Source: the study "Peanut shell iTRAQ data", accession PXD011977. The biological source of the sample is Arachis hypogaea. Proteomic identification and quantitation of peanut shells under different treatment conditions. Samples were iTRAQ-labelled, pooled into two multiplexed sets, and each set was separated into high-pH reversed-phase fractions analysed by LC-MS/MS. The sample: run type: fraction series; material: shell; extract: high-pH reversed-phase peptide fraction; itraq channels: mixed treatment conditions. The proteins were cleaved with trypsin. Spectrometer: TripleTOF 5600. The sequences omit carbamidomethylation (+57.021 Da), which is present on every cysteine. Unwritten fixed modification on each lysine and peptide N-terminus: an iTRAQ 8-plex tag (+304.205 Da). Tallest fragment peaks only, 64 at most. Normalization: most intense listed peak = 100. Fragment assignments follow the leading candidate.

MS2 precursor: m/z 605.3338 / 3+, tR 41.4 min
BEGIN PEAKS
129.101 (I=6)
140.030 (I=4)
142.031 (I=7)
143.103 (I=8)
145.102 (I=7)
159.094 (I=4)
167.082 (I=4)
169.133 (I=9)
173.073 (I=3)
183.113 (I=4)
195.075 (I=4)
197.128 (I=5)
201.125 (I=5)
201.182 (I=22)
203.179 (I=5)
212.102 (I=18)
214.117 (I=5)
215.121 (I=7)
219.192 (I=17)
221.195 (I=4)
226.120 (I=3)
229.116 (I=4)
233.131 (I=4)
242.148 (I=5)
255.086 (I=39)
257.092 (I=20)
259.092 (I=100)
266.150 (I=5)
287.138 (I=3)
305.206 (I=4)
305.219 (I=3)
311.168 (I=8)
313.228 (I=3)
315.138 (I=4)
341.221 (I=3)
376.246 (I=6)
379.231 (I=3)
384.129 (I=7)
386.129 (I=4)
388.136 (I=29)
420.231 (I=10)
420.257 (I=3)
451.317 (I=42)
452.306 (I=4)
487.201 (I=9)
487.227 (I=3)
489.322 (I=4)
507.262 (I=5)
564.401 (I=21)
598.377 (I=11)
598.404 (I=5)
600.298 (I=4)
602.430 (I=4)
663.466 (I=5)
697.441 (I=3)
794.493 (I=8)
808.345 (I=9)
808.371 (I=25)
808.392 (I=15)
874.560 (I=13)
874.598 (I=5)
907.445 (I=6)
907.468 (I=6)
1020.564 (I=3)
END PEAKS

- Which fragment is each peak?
  y1: 451.317
b4: 808.371
y2: 598.377
b1: 420.231
y4: 794.493
b5: 907.445
b2: 507.262
immonium W: 159.094
tag ion: 305.206
y3: 697.441

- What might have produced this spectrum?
  - DSWDVLPVFK 0.99

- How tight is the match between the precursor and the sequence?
  Compared with the calculated m/z (605.3485), the error amounts to -24.2 ppm.

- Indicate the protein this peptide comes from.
  phosphoribosylformylglycinamidine cyclo-ligase (Ahy_B03g063715, A0A444ZXS9), residues 337 to 346 (shared; other genes: 1).